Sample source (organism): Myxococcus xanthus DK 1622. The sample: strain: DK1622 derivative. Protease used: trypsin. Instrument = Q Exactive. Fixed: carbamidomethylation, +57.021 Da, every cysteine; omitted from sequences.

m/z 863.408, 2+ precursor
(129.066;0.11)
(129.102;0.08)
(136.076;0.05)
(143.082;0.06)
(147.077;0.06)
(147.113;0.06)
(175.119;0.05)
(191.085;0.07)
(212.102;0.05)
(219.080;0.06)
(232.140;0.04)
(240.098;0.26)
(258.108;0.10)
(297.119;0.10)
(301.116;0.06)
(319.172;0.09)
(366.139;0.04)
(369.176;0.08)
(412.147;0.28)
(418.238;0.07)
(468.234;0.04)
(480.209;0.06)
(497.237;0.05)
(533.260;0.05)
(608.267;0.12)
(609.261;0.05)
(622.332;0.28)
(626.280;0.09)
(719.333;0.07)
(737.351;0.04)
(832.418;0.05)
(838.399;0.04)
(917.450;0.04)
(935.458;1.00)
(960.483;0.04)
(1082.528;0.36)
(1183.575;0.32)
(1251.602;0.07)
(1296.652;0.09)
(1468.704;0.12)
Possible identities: {"EQGDLTFPTDGFVSGR": "99%"}
Calculated mass: 1724.8006 Da
Explained intensity: 74%
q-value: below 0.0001
From protein: FHA domain protein (MXAN_3201, Q1D7H1)
Residues whose order the peaks leave open: E1-Q2, G3-D4, G11-F12
Assigned peaks:
* 175.119 = y1
* 232.140 = y2
* 319.172 = y3
* 418.238 = y4
* 622.332 = y6
* 737.351 = y7
* 838.399 = y8
* 935.458 = y9
* 468.234 = y9^2+
* 1082.528 = y10
* 1183.575 = y11
* 1296.652 = y12
* 1468.704 = y14
* 258.108 = b2
* 917.450 = y9-H2O
* 533.260 = y10-NH3^2+
* 240.098 = b2-H2O
* 297.119 = b3-H2O
* 412.147 = b4-H2O
* 626.280 = b6-H2O
* 301.116 = int. QGD
Further peaks fit a co-eluting peptide: SMEQYQQLWDEAAK/2 at m/z 863.90, with y1 147.113, b2 219.080, y6 719.333, y7 832.418, y8 960.483, y10 1251.602